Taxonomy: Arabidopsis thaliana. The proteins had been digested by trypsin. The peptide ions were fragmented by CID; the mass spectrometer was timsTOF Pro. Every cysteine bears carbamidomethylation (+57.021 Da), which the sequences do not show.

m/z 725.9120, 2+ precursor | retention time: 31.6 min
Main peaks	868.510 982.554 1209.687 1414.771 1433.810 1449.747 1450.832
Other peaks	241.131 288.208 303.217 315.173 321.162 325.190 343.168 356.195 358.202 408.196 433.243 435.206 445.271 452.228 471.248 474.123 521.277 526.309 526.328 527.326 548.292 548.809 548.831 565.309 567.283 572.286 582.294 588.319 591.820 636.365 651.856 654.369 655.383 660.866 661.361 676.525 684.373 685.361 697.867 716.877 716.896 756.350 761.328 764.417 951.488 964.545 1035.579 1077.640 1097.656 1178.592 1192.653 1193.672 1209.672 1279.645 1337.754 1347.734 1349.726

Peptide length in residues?
The peptide has 12 residues.

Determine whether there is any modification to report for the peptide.
The answer is no.

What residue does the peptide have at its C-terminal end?
Arginine, symbol R.

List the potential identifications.
IQNLNTLQHTLR - confident, 99%

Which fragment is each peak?
288.208 (y2), 356.195 (b3), 526.309 (y4), 565.309 (b5-H2O), 636.365 (y5-H2O), 654.369 (y5), 660.866 (y11-NH3(2+)), 684.373 (b6), 716.896 (precursor-H2O(2+)), 868.510 (y7), 964.545 (y8-H2O), 982.554 (y8), 1077.640 (y9-H2O), 1192.653 (y10-NH3), 1209.672 (y10), 1337.754 (y11), 1450.832 (precursor)

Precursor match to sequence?
The error is +2.9 ppm, given a calculated m/z of 725.9099.